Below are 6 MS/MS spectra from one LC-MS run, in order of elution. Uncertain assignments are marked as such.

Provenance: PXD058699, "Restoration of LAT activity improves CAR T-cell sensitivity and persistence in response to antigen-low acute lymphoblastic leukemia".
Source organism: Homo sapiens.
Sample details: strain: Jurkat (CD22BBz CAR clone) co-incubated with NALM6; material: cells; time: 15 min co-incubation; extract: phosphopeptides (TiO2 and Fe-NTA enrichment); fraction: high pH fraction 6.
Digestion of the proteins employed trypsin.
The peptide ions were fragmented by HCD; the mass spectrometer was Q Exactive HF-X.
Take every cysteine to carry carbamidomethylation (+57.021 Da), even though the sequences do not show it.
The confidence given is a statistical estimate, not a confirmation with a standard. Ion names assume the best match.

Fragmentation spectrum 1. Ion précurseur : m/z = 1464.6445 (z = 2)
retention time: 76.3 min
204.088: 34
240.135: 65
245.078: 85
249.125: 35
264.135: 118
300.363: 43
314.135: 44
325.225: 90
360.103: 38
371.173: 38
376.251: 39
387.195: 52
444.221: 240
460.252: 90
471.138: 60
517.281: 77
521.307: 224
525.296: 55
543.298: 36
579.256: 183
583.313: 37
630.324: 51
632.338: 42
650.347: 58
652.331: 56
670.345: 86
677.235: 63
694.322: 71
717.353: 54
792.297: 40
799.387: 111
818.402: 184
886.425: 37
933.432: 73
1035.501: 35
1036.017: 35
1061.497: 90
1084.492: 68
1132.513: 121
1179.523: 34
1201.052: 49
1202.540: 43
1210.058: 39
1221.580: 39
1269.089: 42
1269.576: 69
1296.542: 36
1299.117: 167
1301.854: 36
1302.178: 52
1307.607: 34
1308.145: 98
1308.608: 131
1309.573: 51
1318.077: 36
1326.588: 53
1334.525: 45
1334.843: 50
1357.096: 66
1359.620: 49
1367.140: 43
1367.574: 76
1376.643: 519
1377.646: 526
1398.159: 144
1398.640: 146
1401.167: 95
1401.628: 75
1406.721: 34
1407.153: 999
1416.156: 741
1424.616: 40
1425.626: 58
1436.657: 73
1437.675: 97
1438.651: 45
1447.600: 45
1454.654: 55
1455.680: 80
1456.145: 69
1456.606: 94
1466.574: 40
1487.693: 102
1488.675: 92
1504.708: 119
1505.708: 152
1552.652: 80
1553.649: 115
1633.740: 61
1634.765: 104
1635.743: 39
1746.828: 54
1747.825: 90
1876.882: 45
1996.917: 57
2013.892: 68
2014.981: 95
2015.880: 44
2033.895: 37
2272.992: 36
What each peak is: b(3) (314.14) | PVK internal (325.23) | y(3) (387.20) | y(4) (444.22) | y(5) (543.30) | PVKEE internal (583.31) | y(6) (630.32) | b(6)-H2O (652.33) | b(6) (670.35) | y(7) (717.35) | b(7) (799.39) | y(8) (818.40) | b(8) (886.43) | y(9) (933.43) | y(10) (1061.50) | b(10)-H3PO4 (1084.49) | y(11) (1132.51) | y(24)-H3PO4^2 (1307.61) | b(12)-H3PO4 (1326.59) | y(13)-NH3 (1359.62) | y(13) (1376.64) | y(13) iso1 (1377.65) | b(13)-H3PO4 (1454.65) | p-NH3^2 (1456.15) | y(14)-NH3 (1487.69) | y(14) (1504.71) | y(14) iso1 (1505.71) | b(13) (1552.65) | b(13) iso1 (1553.65) | y(15) (1633.74) | y(16) (1746.83) | y(16) iso1 (1747.83)
Ranked matches:
1. SEPVKEESS(ph)ELEQPFAQDTSSVGPDR (prob. 0.85)
2. SEPVKEES(ph)SELEQPFAQDTSSVGPDR (prob. 0.15)

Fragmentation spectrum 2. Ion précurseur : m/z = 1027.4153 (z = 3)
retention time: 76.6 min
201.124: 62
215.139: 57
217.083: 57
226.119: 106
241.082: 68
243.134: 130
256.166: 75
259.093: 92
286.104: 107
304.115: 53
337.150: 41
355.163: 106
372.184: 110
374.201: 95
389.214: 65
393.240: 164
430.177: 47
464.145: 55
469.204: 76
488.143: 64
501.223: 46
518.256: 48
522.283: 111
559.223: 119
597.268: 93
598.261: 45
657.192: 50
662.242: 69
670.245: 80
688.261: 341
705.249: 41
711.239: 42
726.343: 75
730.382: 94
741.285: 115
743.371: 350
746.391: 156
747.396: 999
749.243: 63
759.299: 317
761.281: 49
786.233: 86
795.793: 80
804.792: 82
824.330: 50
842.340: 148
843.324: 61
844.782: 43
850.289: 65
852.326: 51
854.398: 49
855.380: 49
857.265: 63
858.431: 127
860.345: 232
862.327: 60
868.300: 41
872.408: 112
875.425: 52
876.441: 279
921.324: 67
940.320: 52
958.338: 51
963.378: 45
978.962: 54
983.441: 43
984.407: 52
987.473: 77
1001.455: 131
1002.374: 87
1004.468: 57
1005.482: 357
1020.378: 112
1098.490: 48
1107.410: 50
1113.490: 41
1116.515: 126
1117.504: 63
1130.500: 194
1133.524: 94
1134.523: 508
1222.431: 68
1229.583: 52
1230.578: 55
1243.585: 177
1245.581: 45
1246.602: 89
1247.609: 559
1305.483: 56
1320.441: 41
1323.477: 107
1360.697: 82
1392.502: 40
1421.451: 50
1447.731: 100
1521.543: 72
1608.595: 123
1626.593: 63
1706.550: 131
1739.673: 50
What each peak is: b(2) (201.12) | SDT-H2O internal (286.10) | SDT internal (304.12) | EPQ-H2O internal (337.15) | EPQ internal (355.16) | y(6)^2 (372.18) | y(3) (389.21) | b(4)-H3PO4 (430.18) | TCSD internal (464.15) | PQEN internal (469.20) | y(8)^2 (501.22) | y(4) (518.26) | b(5)-H3PO4 (559.22) | b(5) (657.19) | b(6)-H3PO4 (688.26) | y(6)-NH3 (726.34) | y(6) (743.37) | b(7)-H3PO4 (759.30) | b(6) (786.23) | y(7)-H2O (854.40) | y(7)-NH3 (855.38) | b(7) (857.27) | b(8)-H3PO4 (860.35) | y(7) (872.41) | b(8)-H2O (940.32) | b(8) (958.34) | y(8)-H2O (983.44) | y(8) (1001.46) | b(9)-H3PO4 (1020.38) | b(10)-H3PO4 (1107.41) | y(9)-NH3 (1113.49) | y(9) (1130.50) | b(11)-H3PO4 (1222.43) | y(10) (1243.59) | b(12)-H3PO4 (1323.48) | b(12) (1421.45) | b(15)-H3PO4 (1626.59) | b(15)-H2O (1706.55) | b(16)-H3PO4 (1739.67)
Ranked matches:
1. SIS(ph)CEEATCSDTSESILEEEPQENQK (prob. 0.70)
2. S(ph)ISCEEATCSDTSESILEEEPQENQK (prob. 0.30)

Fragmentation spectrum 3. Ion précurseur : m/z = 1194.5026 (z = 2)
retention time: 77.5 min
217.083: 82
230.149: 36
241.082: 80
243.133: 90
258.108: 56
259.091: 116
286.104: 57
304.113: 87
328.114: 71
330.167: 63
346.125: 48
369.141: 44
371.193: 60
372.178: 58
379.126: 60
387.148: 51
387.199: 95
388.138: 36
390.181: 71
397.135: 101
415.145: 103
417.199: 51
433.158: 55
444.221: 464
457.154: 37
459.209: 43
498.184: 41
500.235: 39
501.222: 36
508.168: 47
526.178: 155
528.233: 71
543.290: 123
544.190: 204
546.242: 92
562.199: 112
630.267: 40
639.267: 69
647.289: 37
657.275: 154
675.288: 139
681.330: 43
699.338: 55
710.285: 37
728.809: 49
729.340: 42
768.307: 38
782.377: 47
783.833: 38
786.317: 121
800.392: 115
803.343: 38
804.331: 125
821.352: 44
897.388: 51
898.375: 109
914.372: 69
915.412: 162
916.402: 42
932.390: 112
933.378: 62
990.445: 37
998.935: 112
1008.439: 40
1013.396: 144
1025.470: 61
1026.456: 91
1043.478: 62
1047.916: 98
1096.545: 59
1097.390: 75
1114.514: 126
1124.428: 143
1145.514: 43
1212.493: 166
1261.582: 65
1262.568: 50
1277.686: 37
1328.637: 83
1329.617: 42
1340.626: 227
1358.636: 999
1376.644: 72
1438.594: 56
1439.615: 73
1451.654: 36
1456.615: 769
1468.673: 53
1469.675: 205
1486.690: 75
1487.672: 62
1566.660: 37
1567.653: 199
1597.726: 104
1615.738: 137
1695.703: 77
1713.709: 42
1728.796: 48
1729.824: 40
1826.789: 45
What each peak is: ES internal (217.08) | b(2)-H2O (241.08) | EL internal (243.13) | EQ internal (258.11) | b(2) (259.09) | ESS-H2O internal (286.10) | ESS internal (304.11) | b(3)-H2O (328.11) | SEL internal (330.17) | b(3) (346.13) | LEQ internal (371.19) | ELE internal (372.18) | y(3) (387.20) | b(4)-H2O (415.15) | SSEL internal (417.20) | b(4) (433.16) | y(4) (444.22) | SELE internal (459.21) | ELEQ internal (500.24) | y(5) (543.29) | b(5)-H2O (544.19) | b(5) (562.20) | a(6) (647.29) | b(6)-H2O (657.28) | b(6) (675.29) | y(7)-H3PO4 (699.34) | y(6) (710.29) | y(13)^2 (728.81) | y(14)-H2O^2 (783.83) | b(7)-H2O (786.32) | y(8)-H3PO4 (800.39) | b(7) (804.33) | y(8) (898.38) | b(8)-H2O (914.37) | y(9)-H3PO4 (915.41) | b(8) (932.39) | y(9) (1013.40) | y(10)-H3PO4 (1043.48) | y(11)-H3PO4 (1114.51) | y(10)-NH3 (1124.43) | p-H3PO4^2 (1145.51) | y(11) (1212.49) | y(12)-H3PO4 (1261.58) | y(13)-H3PO4 (1358.64) | y(13)-H2O (1438.59) | y(13) (1456.62) | y(14)-H3PO4 (1486.69) | y(14)-H2O (1566.66) | y(14)-NH3 (1567.65) | y(15)-H3PO4 (1615.74) | y(15)-H2O (1695.70) | y(15) (1713.71) | y(16) (1826.79)
Ranked matches:
1. EESSELEQPFAQDTSS(ph)VGPDR (prob. 0.80)
2. EESSELEQPFAQDTS(ph)SVGPDR (prob. 0.15)

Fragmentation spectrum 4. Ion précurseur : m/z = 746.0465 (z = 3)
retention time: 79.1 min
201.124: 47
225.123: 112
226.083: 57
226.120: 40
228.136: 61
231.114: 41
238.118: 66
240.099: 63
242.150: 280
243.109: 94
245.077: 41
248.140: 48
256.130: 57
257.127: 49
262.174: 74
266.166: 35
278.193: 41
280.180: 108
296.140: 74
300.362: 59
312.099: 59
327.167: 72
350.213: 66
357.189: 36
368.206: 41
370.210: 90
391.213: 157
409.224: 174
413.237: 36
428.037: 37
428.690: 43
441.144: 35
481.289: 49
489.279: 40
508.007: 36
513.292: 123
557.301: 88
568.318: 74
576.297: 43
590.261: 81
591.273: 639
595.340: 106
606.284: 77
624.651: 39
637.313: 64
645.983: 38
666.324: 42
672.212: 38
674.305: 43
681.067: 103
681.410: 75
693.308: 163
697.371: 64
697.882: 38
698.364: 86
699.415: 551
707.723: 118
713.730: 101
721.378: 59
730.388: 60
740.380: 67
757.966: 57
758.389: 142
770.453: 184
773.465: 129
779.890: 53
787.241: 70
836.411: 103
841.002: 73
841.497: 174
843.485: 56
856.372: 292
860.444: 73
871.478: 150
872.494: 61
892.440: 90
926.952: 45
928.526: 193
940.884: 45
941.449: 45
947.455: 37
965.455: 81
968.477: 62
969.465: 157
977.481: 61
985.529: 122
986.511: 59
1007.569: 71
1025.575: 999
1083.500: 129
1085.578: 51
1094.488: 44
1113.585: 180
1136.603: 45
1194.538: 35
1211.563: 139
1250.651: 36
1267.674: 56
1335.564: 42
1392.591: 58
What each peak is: QP internal (226.12) | LN internal (228.14) | PSA-H2O internal (238.12) | LQ internal (242.15) | NQ internal (243.11) | PSA internal (256.13) | PSAA internal (327.17) | y(6)^2 (350.21) | b(4)-H3PO4 (368.21) | b(7)^2 (428.69) | b(5)-H3PO4 (481.29) | y(4) (489.28) | y(10)^2 (513.29) | y(11)-H2O^2 (568.32) | b(10)^2 (606.28) | y(6)-H2O (681.41) | b(6) (693.31) | y(6) (699.42) | b(7)-H3PO4 (758.39) | y(7) (770.45) | y(8) (841.50) | b(7) (856.37) | b(8)-H3PO4 (871.48) | y(9) (928.53) | b(8) (969.47) | b(9)-H3PO4 (985.53) | y(10)-H2O (1007.57) | y(10) (1025.58) | b(9) (1083.50) | b(10)-H3PO4 (1113.59) | y(11)-NH3 (1136.60) | b(10)-NH3 (1194.54) | b(10) (1211.56) | y(12)-NH3 (1250.65) | y(12) (1267.67)
Ranked matches:
1. RAAS(ph)LNYLNQPSAAPLQVSR (prob. 0.99)

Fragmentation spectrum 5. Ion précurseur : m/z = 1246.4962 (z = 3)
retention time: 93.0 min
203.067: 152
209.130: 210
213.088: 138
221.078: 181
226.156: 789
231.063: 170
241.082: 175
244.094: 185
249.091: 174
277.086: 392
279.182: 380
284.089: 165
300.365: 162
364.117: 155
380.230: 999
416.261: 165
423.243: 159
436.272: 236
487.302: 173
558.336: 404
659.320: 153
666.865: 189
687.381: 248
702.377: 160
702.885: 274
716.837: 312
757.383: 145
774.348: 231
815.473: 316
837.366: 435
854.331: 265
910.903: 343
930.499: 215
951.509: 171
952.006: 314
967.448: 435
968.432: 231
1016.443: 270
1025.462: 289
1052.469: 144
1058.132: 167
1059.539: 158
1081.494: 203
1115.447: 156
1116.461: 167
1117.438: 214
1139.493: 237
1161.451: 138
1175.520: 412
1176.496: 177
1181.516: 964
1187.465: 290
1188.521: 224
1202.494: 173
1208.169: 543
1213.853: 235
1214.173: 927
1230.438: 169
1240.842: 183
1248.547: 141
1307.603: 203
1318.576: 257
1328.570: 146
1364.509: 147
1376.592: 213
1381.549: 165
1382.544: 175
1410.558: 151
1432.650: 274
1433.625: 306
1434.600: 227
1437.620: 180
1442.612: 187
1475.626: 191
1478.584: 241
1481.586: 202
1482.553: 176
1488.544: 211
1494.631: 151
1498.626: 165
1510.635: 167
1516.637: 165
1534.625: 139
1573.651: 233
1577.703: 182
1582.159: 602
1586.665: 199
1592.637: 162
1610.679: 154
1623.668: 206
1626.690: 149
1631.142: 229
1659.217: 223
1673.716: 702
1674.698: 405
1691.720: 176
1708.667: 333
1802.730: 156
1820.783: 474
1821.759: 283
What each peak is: b(2)-NH3 (209.13) | b(2) (226.16) | b(3)-H2O (279.18) | b(4)-H3PO4 (380.23) | y(3) (416.26) | y(4) (487.30) | y(5) (558.34) | y(11)^2 (659.32) | y(6) (687.38) | y(7) (815.47) | b(15)^2 (854.33) | y(8) (930.50) | y(9) (1059.54) | p-H3PO4^3 (1213.85) | p-NH3^3 (1240.84) | b(12) (1364.51) | b(13)-H3PO4 (1381.55) | b(13)-H3PO4 iso1 (1382.54) | b(14)-H3PO4 (1494.63) | b(16)-H2O (1802.73)
Ranked matches:
1. KPAT(ph)PAEDDEDDDIDLFGS(ph)DNEEEDKEAAQLR (prob. 0.85)
2. none of these (prob. 0.15)

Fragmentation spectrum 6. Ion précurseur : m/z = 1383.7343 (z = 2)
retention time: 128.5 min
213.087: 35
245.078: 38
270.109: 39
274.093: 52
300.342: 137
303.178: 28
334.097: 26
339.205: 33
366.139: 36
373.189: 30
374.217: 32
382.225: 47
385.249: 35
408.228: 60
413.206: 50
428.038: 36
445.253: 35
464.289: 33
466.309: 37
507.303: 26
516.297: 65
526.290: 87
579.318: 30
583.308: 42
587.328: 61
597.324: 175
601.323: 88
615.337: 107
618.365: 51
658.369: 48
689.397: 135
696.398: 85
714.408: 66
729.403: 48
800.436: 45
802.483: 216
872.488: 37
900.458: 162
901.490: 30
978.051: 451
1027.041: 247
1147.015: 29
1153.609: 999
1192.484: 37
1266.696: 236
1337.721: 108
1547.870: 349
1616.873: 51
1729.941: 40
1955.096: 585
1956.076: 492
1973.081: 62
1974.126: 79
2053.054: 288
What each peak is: b(2)-H2O (213.09) | y(3) (303.18) | PGAL internal (339.21) | y(4) (374.22) | SLLA internal (385.25) | b(4)-H2O (413.21) | y(5) (445.25) | y(6) (516.30) | b(5)-H2O (526.29) | y(7) (587.33) | b(6)-H2O (597.32) | b(6) (615.34) | y(8) (658.37) | b(7)-H2O (696.40) | b(7) (714.41) | y(9) (729.40) | y(10) (800.44) | y(23)-H3PO4^2 (978.05) | y(23)^2 (1027.04) | y(14) (1153.61) | y(15) (1266.70) | y(16) (1337.72) | y(18) (1547.87) | y(19)-H3PO4 (1616.87) | y(23)-H3PO4 (1955.10) | y(23) (2053.05)
Ranked matches:
1. ETSLLAVPGALS(ph)PLAIPNAAAAAAAAAAGR (prob. 0.99)